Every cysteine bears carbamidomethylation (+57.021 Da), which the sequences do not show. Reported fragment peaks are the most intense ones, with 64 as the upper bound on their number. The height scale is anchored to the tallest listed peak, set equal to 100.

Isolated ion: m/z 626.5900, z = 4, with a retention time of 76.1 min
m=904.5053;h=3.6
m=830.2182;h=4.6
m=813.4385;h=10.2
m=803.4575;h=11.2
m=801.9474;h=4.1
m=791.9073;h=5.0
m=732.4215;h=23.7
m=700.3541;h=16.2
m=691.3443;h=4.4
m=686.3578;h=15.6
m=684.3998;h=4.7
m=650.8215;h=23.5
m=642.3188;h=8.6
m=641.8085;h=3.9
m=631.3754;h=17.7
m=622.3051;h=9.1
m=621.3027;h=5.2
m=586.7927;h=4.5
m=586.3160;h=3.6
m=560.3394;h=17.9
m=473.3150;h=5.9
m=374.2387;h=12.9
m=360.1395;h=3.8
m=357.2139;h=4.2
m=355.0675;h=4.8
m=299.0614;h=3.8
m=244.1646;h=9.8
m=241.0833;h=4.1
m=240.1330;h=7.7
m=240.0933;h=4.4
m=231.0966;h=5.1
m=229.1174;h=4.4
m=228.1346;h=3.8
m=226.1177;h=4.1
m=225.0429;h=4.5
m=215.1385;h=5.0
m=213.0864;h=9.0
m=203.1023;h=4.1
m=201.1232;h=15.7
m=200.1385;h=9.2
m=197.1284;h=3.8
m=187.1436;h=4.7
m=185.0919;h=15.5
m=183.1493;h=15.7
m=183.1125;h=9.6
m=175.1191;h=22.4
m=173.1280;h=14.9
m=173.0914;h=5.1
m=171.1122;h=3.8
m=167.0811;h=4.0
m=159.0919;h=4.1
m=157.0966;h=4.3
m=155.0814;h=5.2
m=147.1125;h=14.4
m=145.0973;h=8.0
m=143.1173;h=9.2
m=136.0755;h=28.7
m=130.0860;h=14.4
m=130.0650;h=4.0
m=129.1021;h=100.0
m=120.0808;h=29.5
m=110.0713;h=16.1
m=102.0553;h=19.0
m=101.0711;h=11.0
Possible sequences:
1. KAEKQVETEEAGVVTTATASVNLK (confidence 0.99)
Calculated monoisotopic mass: 2502.3177 Da | Explained intensity: 52% | Species: Homo sapiens | Order taken from the database: K1-A2, E3-V6, T8-E10, V14-T15, S20-V21, N22-L23
Assigned peaks:
m=904.5053;h=3.6 y9
m=830.2182;h=4.6 ?
m=813.4385;h=10.2 b7
m=803.4575;h=11.2 y8
m=801.9474;h=4.1 ?
m=791.9073;h=5.0 b15-NH3²⁺
m=732.4215;h=23.7 y7
m=700.3541;h=16.2 b13²⁺
m=691.3443;h=4.4 b13-H2O²⁺
m=686.3578;h=15.6 ?
m=684.3998;h=4.7 b6
m=650.8215;h=23.5 b12²⁺
m=642.3188;h=8.6 ?
m=641.8085;h=3.9 b12-H2O²⁺
m=631.3754;h=17.7 y6
m=622.3051;h=9.1 b11²⁺
m=621.3027;h=5.2 ?
m=586.7927;h=4.5 b10²⁺
m=586.3160;h=3.6 ?
m=560.3394;h=17.9 y5
m=473.3150;h=5.9 ?
m=374.2387;h=12.9 y3
m=360.1395;h=3.8 int(ETE)
m=357.2139;h=4.2 y3-NH3
m=355.0675;h=4.8 ?
m=299.0614;h=3.8 ?
m=244.1646;h=9.8 ?
m=241.0833;h=4.1 ?
m=240.1330;h=7.7 ?
m=240.0933;h=4.4 ?
m=231.0966;h=5.1 ?
m=229.1174;h=4.4 ?
m=228.1346;h=3.8 int(AGV)
m=226.1177;h=4.1 ?
m=225.0429;h=4.5 ?
m=215.1385;h=5.0 ?
m=213.0864;h=9.0 ?
m=203.1023;h=4.1 ?
m=201.1232;h=15.7 ?
m=200.1385;h=9.2 b2
m=197.1284;h=3.8 ?
m=187.1436;h=4.7 ?
m=185.0919;h=15.5 ?
m=183.1493;h=15.7 ?
m=183.1125;h=9.6 b2-NH3
m=175.1191;h=22.4 ?
m=173.1280;h=14.9 ?
m=173.0914;h=5.1 ?
m=171.1122;h=3.8 ?
m=167.0811;h=4.0 ?
m=159.0919;h=4.1 ?
m=157.0966;h=4.3 ?
m=155.0814;h=5.2 ?
m=147.1125;h=14.4 y1
m=145.0973;h=8.0 ?
m=143.1173;h=9.2 ?
m=136.0755;h=28.7 ?
m=130.0860;h=14.4 y1-NH3
m=130.0650;h=4.0 ?
m=129.1021;h=100.0 y1-H2O
m=120.0808;h=29.5 ?
m=110.0713;h=16.1 ?
m=102.0553;h=19.0 imm(E)
m=101.0711;h=11.0 imm(Q)

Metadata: Source organism: Homo sapiens. Proteome profiling of primary human endothelial cells and fibroblasts activated with interleukin 1-beta, fractionated into secreted, cytoplasmic and nuclear proteins and quantified label-free. This dataset holds the nuclear protein fraction of untreated (control) normal human dermal fibroblasts. The sample: material: primary fibroblasts; treatment: untreated control; extract: nuclear protein fraction; method: LC-MS/MS Q Exactive, data-dependent, label-free. The peptides come from proteins digested with trypsin. Precursors were fragmented using HCD.